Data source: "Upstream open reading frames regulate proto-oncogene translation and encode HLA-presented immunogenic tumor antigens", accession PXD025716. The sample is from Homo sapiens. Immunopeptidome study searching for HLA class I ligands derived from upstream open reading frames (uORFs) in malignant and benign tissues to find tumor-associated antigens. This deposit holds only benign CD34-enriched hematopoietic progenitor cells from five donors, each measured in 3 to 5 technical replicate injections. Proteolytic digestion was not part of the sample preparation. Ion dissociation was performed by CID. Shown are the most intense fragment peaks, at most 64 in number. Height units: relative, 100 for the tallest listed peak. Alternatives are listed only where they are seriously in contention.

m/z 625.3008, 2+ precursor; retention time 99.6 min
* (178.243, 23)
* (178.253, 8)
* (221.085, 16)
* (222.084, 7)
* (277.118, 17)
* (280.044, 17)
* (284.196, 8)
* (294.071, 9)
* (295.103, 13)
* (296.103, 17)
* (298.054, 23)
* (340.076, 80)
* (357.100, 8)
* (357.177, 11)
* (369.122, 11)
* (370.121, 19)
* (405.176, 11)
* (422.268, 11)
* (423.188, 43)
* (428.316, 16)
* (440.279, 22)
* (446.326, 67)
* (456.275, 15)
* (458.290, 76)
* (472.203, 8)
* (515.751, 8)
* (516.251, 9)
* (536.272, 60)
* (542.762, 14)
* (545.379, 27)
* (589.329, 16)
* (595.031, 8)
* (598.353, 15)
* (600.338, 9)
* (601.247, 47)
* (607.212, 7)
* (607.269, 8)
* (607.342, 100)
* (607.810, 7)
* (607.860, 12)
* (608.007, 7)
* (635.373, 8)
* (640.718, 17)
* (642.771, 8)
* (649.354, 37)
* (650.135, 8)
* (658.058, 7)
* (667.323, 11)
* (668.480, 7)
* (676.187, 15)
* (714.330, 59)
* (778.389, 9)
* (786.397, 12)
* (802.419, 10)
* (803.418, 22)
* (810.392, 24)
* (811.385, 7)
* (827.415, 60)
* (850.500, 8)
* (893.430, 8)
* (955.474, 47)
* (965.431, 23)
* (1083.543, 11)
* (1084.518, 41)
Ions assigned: y3 +QEF 423.188; y4 +L 536.272; y5 +L 649.354; y7 +DE 893.430; b3 +NEI 357.177; b4 +D 472.203; b5 +E 601.247; b6 +L 714.330; b7 +L 827.415; b8 +Q 955.474; b9 +E 1084.518; y2-H2O 277.118; y3-H2O 405.176; b7-NH3 810.392
Putative IDs:
1. NEIDELLQEF, 99%
Error: -0.3 ppm; Backbone bonds with an ion: 7 of 9; Species: Homo sapiens; Precursor neutral mass: 1248.587 Da; Order not shown by the fragments: N1-I3